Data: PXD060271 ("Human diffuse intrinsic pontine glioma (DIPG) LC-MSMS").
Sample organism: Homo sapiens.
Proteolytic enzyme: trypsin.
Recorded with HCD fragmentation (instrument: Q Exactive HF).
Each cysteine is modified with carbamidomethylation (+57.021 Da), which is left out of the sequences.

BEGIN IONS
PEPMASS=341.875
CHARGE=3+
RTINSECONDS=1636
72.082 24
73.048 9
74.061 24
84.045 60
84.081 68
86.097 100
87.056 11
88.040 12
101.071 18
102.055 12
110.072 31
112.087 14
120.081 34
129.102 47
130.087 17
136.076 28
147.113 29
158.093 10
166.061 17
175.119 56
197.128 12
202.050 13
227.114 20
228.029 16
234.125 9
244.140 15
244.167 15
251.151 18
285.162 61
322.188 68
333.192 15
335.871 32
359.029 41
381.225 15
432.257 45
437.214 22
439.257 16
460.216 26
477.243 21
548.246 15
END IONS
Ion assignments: {"y1^2": 74.061, "imm E-H2O": 84.045, "imm K-NH3": 84.081, "imm L/I": 86.097, "imm Q": 101.071, "a1": 102.055, "imm R-NH3": 112.087, "y1-H2O": 129.102, "y1-NH3": 130.087, "y1": 147.113, "y2": 244.167, "precursor-H2O^3": 335.871, "b3-H2O": 381.225, "b7^2": 439.257}
Likeliest peptide: ELRPQRPK
Reliability: 80%
Could also be: n/a